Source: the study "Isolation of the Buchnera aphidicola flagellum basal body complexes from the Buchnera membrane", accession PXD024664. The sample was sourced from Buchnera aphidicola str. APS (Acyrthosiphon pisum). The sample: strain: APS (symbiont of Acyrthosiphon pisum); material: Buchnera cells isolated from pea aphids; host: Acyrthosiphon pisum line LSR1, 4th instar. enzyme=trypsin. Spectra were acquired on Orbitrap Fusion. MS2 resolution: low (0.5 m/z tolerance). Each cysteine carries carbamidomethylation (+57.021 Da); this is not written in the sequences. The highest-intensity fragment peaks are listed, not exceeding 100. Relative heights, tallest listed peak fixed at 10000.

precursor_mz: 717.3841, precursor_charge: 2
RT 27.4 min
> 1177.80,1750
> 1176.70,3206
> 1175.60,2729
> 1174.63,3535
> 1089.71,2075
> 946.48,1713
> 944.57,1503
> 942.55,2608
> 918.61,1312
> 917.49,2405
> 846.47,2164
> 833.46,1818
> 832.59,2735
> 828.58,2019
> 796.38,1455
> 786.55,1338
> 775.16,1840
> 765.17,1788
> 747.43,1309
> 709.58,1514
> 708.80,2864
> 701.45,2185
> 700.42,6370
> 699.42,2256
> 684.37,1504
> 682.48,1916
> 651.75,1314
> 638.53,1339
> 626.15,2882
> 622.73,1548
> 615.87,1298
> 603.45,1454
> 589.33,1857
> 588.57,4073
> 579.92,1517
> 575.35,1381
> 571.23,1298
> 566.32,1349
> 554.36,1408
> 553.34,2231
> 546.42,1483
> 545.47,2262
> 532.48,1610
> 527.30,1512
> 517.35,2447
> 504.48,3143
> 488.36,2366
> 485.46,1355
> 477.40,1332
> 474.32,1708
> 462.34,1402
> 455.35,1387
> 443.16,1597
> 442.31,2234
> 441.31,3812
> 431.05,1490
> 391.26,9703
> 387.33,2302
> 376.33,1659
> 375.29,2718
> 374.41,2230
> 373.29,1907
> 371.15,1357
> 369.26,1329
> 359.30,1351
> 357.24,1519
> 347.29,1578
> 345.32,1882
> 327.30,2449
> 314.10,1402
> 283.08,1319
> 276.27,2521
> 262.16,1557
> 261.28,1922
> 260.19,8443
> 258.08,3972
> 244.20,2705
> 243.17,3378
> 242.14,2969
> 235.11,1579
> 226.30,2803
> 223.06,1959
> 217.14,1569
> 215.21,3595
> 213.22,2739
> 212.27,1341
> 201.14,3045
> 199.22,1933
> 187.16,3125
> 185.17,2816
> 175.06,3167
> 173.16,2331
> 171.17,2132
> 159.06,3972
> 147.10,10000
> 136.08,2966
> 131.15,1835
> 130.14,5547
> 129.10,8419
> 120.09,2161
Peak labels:
147.10 y_1 +K
260.19 y_2 +I
375.29 y_3 +D
488.36 y_4 +I
603.45 y_5 +D
700.42 y_6 +P
828.58 y_7 +K
942.55 y_8 +N
1089.71 y_9 +F
545.47 y_9(2+)
1176.70 y_10 +S
638.53 y_11(2+) +V
159.06 b_2 +TG
258.08 b_3 +V
345.32 b_4 +S
946.48 b_9
1174.63 b_11 +ID
129.10 y_1-H2O
242.14 y_2-H2O
243.17 y_2-NH3
357.24 y_3-H2O
474.32 b_5-H2O
120.09 immonium F
701.45 y_6 13C
1175.60 b_11 13C
1177.80 y_10 13C
Proposed peptide: TGVSFNKPDIDIK (firm, 99%)
Precursor mass error: -1.8 ppm; Share of listed intensity explained: 35%; Bond coverage: 11 of 12; Measured neutral mass: 1432.754 Da; Order not shown by the fragments: T1-G2